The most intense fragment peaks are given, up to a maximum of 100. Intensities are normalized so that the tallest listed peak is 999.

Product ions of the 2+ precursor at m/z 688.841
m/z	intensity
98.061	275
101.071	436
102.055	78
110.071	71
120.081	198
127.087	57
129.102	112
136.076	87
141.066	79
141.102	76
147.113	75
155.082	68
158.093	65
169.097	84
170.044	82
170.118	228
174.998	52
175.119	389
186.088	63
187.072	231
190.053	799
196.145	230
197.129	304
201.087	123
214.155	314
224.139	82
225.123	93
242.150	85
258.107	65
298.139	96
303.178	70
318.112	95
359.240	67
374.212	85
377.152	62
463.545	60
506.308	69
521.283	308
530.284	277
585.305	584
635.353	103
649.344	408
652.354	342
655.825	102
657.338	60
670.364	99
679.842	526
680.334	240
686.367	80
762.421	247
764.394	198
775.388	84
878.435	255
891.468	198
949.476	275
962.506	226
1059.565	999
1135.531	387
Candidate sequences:
  (ac)-M(ox)QPAEIQFAQR | 90%
Calculated monoisotopic mass: 1375.6554 Da | Intensity explained: 54% | Bond coverage: 10 of 10 | Protein: Ribosomal RNA processing protein 1 homolog B (RRP1B, Q14684) | Position in protein: 5-15 | Neutral mass: 1375.667 Da | Stretches of unproven order: none
Peak labels:
175.119,y1
303.178,y2
374.212,y3
521.283,y4
649.344,y5
762.421,y6
891.468,y7
962.506,y8
1059.565,y9
530.284,y9(2+)
190.053,b1
318.112,b2
158.093,y1-NH3
585.305,y10-H2O(2+)
141.102,internal-PA-CO
169.097,internal-PA
201.087,internal-AE
214.155,internal-IQ-CO
242.150,internal-IQ
298.139,internal-PAE
101.071,Imm-Q
102.055,Imm-E
120.081,Imm-F

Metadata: Sample organism: Homo sapiens. Fragmented by HCD.